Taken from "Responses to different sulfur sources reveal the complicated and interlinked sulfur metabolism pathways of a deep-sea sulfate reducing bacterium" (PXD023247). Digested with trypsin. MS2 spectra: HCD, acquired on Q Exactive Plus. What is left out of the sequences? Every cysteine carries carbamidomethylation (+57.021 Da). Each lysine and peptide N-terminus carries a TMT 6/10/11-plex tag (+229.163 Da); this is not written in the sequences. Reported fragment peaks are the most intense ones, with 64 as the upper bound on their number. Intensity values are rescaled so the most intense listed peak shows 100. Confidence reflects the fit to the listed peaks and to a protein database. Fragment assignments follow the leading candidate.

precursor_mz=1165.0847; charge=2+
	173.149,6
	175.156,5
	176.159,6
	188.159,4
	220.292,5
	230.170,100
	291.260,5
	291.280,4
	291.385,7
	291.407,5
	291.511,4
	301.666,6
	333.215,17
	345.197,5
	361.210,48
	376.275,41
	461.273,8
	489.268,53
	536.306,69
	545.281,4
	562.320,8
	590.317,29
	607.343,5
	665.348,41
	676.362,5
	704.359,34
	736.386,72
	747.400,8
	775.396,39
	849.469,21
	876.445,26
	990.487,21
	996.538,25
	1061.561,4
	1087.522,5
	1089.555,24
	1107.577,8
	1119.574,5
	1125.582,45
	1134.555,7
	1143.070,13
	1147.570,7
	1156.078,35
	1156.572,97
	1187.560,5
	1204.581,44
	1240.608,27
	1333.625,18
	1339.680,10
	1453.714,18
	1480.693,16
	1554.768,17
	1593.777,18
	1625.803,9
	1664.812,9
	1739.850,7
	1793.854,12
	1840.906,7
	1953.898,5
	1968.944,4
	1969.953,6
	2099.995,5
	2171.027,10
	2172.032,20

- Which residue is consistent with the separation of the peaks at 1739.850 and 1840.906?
  Spacing 101.056 -> threonine (T), residue mass 101.048.

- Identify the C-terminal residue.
  Lysine, K.

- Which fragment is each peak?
  - y1 +K, 376.275
- y2 +C, 536.306
- y3 +E, 665.348
- y4 +A, 736.386
- y5 +I, 849.469
- y6 +F, 996.538
- y7 +E, 1125.582
- y8 +D, 1240.608
- y9 +V, 1339.680
- y10 +N, 1453.714
- y11 +T, 1554.768
- y12 +A, 1625.803
- y13 +N, 1739.850
- y14 +T, 1840.906
- y15 +Q, 1968.944
- b1 +M, 361.210
- b2 +Q, 489.268
- b3 +T, 590.317
- b4 +N, 704.359
- b5 +A, 775.396
- b6 +T, 876.445
- b7 +N, 990.487
- b8 +V, 1089.555
- b9 +D, 1204.581
- b10 +E, 1333.625
- b11 +F, 1480.693
- b12 +I, 1593.777
- b13 +A, 1664.812
- b14 +E, 1793.854
- b15 +C, 1953.898
- y7-H2O, 1107.577
- b9-NH3, 1187.560
- a1, 333.215
- a2, 461.273
- a3, 562.320
- a4, 676.362
- a5, 747.400
- a8, 1061.561
- parent-H2O++, 1156.078
- parent-NH3++, 1156.572
- cleaved tag, 230.170
- y15 isotope, 1969.953

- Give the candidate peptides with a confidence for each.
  {"MQTNATNVDEFIAECK": 0.99}

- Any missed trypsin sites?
  Missed cleavages: none.

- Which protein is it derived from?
  Tetratricopeptide repeat protein (DQK91_19610, A0A6P1ZFD9), residues 1 to 16.